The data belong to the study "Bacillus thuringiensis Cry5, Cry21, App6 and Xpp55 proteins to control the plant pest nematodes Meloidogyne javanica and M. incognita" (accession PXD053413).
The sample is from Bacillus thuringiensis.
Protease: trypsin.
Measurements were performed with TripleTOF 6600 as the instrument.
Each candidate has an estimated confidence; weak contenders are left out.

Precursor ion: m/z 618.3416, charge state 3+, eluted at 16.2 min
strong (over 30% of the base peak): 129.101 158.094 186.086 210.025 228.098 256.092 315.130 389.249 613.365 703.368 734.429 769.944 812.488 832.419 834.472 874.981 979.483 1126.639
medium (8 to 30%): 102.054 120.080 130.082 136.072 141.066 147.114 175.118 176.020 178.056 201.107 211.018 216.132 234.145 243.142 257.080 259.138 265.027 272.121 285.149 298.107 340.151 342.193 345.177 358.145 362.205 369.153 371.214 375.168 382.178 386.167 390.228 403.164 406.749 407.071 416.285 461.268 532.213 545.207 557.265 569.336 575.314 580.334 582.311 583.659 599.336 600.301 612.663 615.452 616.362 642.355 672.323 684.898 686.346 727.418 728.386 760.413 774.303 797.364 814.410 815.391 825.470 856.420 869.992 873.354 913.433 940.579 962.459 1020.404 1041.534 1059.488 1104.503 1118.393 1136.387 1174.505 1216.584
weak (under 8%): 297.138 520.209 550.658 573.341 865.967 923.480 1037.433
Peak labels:
147.114 → y1 +K
416.285 → y4 +LGV
616.362 → y6 +AE
812.488 → y8 +PV
406.749 → y8 2+
940.579 → y9 +K
1126.639 → y11 +GE
684.898 → y13 2+ +NK
734.429 → y14 2+ +V
769.944 → y15 2+ +A
834.472 → y16 2+ +E
869.992 → y17 2+ +A
186.086 → b2 +NA
315.130 → b3 +E
386.167 → b4 +A
913.433 → b9
1041.534 → b10 +K
129.101 → y1-H2O
599.336 → y6-NH3
825.470 → y16-H2O 2+
298.107 → b3-NH3
158.094 → a2
612.663 → prec-NH3 3+
102.054 → E immonium
Likeliest peptide: NAEAVNKGEKPVAELGVK
P(correct): 0.99
Modifications: none; Formula: C80H137N23O27; Precursor error: -1.3 ppm; Share of listed intensity explained: 38%